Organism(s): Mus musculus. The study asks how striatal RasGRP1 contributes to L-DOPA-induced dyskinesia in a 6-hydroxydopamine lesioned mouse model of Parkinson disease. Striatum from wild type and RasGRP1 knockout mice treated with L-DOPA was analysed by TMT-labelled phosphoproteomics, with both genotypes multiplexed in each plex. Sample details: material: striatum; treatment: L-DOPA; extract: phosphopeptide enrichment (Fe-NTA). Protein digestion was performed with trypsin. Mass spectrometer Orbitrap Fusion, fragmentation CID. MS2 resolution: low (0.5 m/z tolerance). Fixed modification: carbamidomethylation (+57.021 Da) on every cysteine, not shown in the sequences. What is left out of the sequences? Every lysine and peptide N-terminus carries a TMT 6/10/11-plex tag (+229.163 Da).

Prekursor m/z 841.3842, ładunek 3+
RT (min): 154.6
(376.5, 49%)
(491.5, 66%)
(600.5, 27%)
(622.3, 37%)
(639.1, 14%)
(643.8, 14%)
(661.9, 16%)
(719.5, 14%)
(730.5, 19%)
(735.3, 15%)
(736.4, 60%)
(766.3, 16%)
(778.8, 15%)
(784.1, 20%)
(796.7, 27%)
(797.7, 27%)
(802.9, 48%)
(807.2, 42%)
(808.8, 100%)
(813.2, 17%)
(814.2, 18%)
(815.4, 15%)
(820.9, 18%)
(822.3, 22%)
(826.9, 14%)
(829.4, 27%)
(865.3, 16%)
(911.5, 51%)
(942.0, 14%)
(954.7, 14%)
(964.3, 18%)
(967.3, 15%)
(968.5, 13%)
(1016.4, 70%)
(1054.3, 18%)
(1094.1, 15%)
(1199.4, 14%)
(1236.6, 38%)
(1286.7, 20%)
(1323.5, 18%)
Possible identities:
1) GIS(+79.97)QSEPDLSCMTANMDK (prob. 0.50)
2) GISQS(+79.97)EPDLSCMTANMDK (prob. 0.35)
Source protein: Voltage-dependent R-type calcium channel subunit alpha-1E (Cacna1e, Q61290)
Protein's organism: Mus musculus
Neutral mass: 2521.131 Da
Ion assignments (first sequence): 376.5: y1, 491.5: y2, 622.3: y3, 736.4: y4, 1199.4: y8, 600.5: y8 2+, 1286.7: y9, 643.8: y9 2+, 911.5: b6, 1236.6: b9, 1323.5: b10, 1016.4: b16 2+, 719.5: y4-NH3, 942.0: b15-H2O 2+, 808.8: precursor-H3PO4 3+